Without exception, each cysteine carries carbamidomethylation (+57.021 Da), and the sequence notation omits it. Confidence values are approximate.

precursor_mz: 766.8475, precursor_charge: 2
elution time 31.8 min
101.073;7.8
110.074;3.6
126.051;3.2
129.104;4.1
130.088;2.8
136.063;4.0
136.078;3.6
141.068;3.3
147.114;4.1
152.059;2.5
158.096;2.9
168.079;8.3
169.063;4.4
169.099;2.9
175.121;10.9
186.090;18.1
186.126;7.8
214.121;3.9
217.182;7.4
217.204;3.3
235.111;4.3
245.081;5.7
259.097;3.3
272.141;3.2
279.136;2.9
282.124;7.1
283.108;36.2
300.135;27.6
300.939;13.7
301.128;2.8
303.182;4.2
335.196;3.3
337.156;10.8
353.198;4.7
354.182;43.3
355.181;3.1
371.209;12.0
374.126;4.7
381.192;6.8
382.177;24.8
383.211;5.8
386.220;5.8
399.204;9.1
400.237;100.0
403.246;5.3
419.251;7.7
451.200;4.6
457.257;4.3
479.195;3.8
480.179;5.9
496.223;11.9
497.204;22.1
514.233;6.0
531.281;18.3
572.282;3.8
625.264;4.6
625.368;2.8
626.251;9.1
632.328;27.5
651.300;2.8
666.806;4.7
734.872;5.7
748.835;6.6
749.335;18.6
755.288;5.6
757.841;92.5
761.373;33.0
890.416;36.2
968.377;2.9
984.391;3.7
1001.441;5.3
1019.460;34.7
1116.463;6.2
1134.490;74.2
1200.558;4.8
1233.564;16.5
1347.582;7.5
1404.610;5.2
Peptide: QGNVDEEETMPGAR (secure, 99%)
Modifications: none
Formula: C60H97N19O26S
Share of listed intensity explained: 74%
Bond coverage: 11 of 13
Protein match: 4-hydroxy-tetrahydrodipicolinate reductase (dapB, A0A291KI08)
Location: 184-197
Taxon: Brochothrix thermosphacta
Cleavage: one end was not made by the enzyme
Order not shown by the fragments: Q1-G2, G12-A13
Fragment assignments:
175.121 → y1
303.182 → y3
400.237 → y4
531.281 → y5
632.328 → y6
761.373 → y7
381.192 → y7++
890.416 → y8
1019.460 → y9
1134.490 → y10
1233.564 → y11
186.090 → b2
300.135 → b3
399.204 → b4
514.233 → b5
383.211 → y4-NH3
168.079 → b2-H2O
169.063 → b2-NH3
282.124 → b3-H2O
283.108 → b3-NH3
382.177 → b4-NH3
496.223 → b5-H2O
497.204 → b5-NH3
625.264 → b6-H2O
626.251 → b6-NH3
755.288 → b7-NH3
101.073 → a1
158.096 → a2
272.141 → a3
371.209 → a4
757.841 → precursor-H2O++
186.126 → internal-NV-CO
214.121 → internal-NV
245.081 → internal-DE
259.097 → internal-EE
374.126 → internal-DEE

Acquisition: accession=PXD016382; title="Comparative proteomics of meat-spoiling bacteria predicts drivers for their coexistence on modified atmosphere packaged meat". Experimental condition: material: bacterial cells; medium: meat simulation medium; time: exponential growth phase. Digestion: trypsin. Data were collected with HCD fragmentation on Q Exactive HF-X.